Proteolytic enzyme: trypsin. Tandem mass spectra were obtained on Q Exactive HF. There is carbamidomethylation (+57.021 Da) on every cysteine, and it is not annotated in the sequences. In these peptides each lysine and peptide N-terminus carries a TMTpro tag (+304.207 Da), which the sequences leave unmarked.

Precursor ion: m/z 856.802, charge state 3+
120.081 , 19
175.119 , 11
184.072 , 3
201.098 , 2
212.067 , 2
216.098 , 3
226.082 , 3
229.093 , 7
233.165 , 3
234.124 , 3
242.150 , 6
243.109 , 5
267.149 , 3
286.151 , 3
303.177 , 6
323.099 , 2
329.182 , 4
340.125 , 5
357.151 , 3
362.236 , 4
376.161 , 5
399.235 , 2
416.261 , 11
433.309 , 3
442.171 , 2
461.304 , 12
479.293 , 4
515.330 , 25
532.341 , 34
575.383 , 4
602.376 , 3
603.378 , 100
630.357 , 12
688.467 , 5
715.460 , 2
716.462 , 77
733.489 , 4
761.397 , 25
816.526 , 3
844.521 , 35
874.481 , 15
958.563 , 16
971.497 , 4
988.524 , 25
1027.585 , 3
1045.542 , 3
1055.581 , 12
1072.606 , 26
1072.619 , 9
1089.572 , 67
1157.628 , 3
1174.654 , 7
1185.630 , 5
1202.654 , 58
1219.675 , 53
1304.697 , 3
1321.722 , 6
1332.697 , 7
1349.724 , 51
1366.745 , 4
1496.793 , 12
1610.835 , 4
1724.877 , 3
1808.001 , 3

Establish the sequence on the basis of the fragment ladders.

The precursor at m/z 856.802, charge 3+, has a neutral mass of 2567.384 Da.

y series, C-terminal residue first, counted from water plus a proton (19.018):
y1 175.119: +156.101 = R
y2 303.177: +128.058 = Q
y3 416.261: +113.084 = L/I
y4 515.330: +99.069 = V
y5 630.357: +115.027 = D
y6 761.397: +131.040 = M
y7 874.481: +113.084 = L/I
y8 988.524: +114.043 = N
y9 1089.572: +101.048 = T
y10 1202.654: +113.082 = L/I
y11 1349.724: +147.070 = F
y12 1496.793: +147.069 = F
y13 1610.835: +114.042 = N
y14 1724.877: +114.042 = N
Whole peptide (MH+) minus the last y ion: 843.51 = a gap (residues unknown)

The b ions, taken from the N-terminus, build up from a proton (1.007):
b1 362.236: +361.229 = G with the terminal +304.21
b2 461.304: +99.068 = V
b3 532.341: +71.037 = A
b4 603.378: +71.037 = A
b5 716.462: +113.084 = L/I
b6 844.521: +128.059 = Q
b7 958.563: +114.042 = N
b8 1072.606: +114.043 = N
b9 1219.675: +147.069 = F
b10 1366.745: +147.070 = F
b? 1808.001: +441.256 = a gap (residues unknown)

Match: GVAALQNNFFITNLMDVLQR, calculated mass 2567.385 Da. Telling L from I takes more than these masses.

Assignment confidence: very high
Matched peaks:
ion	m/z
Imm-F	120.081
y1	175.119
internal NN-CO	201.098
internal TN	216.098
internal NN	229.093
internal LQ	242.150
internal QN	243.109
y2-NH3	286.151
y2	303.177
internal ITN	329.182
internal QNN	357.151
b1	362.236
internal NNF	376.161
y3-NH3	399.235
y3	416.261
a2	433.309
b2	461.304
y4	515.330
b3	532.341
a4	575.383
b4	603.378
y5	630.357
a5	688.467
b5	716.462
y6	761.397
a6	816.526
b6	844.521
y7	874.481
b7	958.563
y8-NH3	971.497
y8	988.524
y18-H2O(2+)	1045.542
b8-NH3	1055.581
b8	1072.606
y9	1089.572
y10-NH3	1185.630
y10	1202.654
b9	1219.675
y11-NH3	1332.697
y11	1349.724
b10	1366.745
y12	1496.793
y13	1610.835
y14	1724.877
b14	1808.001